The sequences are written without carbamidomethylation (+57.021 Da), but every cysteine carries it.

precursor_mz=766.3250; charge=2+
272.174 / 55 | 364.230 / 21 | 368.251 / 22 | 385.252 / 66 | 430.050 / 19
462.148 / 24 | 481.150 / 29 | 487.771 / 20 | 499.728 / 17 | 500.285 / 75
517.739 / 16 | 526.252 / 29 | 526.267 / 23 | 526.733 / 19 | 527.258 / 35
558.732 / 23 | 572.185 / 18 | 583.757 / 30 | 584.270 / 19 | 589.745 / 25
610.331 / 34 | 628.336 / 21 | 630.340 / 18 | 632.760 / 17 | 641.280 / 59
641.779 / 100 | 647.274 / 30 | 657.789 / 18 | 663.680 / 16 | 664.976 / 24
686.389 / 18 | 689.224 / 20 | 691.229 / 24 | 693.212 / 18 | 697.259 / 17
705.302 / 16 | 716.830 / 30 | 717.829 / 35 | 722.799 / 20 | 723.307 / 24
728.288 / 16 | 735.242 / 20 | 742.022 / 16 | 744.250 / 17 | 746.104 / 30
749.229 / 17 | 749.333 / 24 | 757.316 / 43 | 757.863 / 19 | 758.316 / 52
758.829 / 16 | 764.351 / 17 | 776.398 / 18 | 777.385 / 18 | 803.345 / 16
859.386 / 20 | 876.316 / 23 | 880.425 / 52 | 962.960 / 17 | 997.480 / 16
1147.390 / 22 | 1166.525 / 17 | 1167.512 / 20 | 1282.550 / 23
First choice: SYDDGNDQHDLPR
Estimated confidence: near certain
PTMs: none
Elemental formula: C62H90N20O26
Calculated mass: 1530.6335 Da
Intensity explained: 34%
Bond coverage: 8 of 12
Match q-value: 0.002
Measured neutral mass: 1530.635 Da
Interpreted peaks:
- 272.17: y2
- 385.25: y3
- 481.15: b4
- 500.29: y4
- 517.74: y9-NH3++
- 526.25: y9++
- 583.76: y10++
- 632.76: y11-NH3++
- 641.28: y11++
- 722.80: y12++
- 723.31: y12++ iso1
- 749.23: b7-H2O
- 757.32: parent-H2O++
- 880.43: y7
- 1147.39: b10
- 1166.53: y10

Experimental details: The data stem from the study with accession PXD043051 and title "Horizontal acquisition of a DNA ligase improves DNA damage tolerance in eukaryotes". Sample origin: Adineta vaga. Experimental condition: material: whole animal soluble protein extract. Proteins were proteolysed with trypsin. The data come from timsTOF Pro.